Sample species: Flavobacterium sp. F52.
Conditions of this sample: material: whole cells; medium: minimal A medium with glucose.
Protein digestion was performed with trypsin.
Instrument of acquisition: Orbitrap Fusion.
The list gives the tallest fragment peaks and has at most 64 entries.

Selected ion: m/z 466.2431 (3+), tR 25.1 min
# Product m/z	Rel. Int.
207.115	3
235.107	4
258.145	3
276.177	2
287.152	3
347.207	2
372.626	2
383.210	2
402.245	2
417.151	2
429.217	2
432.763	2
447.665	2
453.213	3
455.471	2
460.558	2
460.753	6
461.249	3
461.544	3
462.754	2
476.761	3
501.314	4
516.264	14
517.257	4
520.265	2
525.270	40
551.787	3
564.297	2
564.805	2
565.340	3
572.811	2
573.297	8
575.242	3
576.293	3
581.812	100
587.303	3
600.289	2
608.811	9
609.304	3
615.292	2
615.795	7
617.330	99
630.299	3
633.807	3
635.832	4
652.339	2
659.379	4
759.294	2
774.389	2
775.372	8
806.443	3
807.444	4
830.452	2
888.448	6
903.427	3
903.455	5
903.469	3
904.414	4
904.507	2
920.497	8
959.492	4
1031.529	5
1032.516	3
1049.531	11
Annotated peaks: 659.379 (y5) | 806.443 (y6) | 920.497 (y7) | 460.753 (y7(2+)) | 1049.531 (y8) | 525.270 (y8(2+)) | 581.812 (y9(2+)) | 617.330 (y10(2+)) | 235.107 (b2) | 258.145 (y2-NH3) | 903.469 (y7-NH3) | 1031.529 (y8-H2O) | 1032.516 (y8-NH3) | 516.264 (y8-H2O(2+)) | 572.811 (y9-H2O(2+)) | 573.297 (y9-NH3(2+)) | 608.811 (y10-NH3(2+)) | 207.115 (a2)
Peptide matches:
* YAIENFRVEQK, secure, 99%
Calculated mass: 1395.7147 Da
Precursor mass error: -5.1 ppm
Explained intensity: 70%
Measured neutral mass: 1395.707 Da
Order not shown by the fragments: R7-K11